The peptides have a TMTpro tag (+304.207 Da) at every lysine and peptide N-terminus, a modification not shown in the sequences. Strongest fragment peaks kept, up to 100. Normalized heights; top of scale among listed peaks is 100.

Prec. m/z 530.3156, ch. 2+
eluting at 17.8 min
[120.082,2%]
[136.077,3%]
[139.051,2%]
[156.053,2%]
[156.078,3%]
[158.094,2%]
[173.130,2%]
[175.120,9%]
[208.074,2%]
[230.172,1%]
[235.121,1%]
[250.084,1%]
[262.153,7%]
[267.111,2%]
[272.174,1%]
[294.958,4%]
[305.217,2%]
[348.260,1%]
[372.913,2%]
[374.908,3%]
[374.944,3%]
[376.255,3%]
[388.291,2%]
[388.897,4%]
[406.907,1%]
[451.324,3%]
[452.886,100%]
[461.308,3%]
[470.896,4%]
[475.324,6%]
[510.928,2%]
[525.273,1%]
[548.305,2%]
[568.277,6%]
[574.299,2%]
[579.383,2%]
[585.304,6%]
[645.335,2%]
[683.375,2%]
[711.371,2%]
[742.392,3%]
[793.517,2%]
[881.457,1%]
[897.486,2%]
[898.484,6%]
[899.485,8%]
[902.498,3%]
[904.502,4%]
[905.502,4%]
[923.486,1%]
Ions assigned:
- y1 +R, 175.12
- y2 +S, 262.15
- y5 +PPE, 585.30
- b1 +A, 376.26
- b2 +V, 475.32
- y1-17, 158.09
- y5-17, 568.28
- a1, 348.26
- tag ion, 305.22
Call: AVPPESR, probability 95%
Modified residues: only the fixed ones | Theoretical neutral mass: 1058.6045 Da | Backbone bonds with an ion: 4 of 6 | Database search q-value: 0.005 | Protein match: SURP and G-patch domain-containing protein 2 (Sugp2, Q8CH09) | Species: Mus musculus | Observed mass: 1058.617 Da | Order taken from the database: P3-E5

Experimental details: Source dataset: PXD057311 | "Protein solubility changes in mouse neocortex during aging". Source organism: Mus musculus. The sample: run type: fraction series; material: neocortex; fraction: basic pH fraction 42. Peptides were generated by digestion with trypsin. Peptides were fragmented with HCD and the spectra were recorded on Orbitrap Exploris 480.